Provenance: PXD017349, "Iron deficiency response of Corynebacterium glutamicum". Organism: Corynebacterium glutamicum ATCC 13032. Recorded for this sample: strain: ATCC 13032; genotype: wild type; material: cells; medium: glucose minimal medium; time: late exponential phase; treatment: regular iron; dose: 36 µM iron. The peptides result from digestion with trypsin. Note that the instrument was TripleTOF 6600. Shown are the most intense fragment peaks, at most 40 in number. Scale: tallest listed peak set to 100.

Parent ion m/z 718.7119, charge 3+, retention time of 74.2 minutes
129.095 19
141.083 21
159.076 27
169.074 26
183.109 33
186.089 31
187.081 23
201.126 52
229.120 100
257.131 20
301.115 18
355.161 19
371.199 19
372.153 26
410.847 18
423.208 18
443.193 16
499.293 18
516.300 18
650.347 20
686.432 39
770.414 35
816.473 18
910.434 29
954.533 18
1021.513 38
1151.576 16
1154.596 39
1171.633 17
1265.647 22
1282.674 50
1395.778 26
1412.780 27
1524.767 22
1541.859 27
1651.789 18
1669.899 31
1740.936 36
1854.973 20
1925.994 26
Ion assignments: 686.432: y6; 1171.633: y10; 650.347: y11(2+) +Q; 1412.780: y12 +L; 1541.859: y13 +E; 1669.899: y14 +Q; 1740.936: y15 +A; 1854.973: y16 +N; 1925.994: y17 +A; 229.120: b2 +ID; 499.293: y4-17; 954.533: y8-17; 1154.596: y10-17; 1282.674: y11-17; 1395.778: y12-17; 201.126: a2; 186.089: internal AN; 301.115: internal DAN; 372.153: internal DANA; 443.193: internal NAQE
Top hit: IDANAQELQAEREAVRDLL
Match confidence: 0.99
Close rivals: -
Molecular formula: C90H152N28O33
Calculated monoisotopic mass: 2153.1077 Da
Error: +2.9 ppm
Share of listed intensity explained: 58%
Bonds covered: 9 of 18
Stretches of unproven order: I1-D2, A10-E13, A14-L19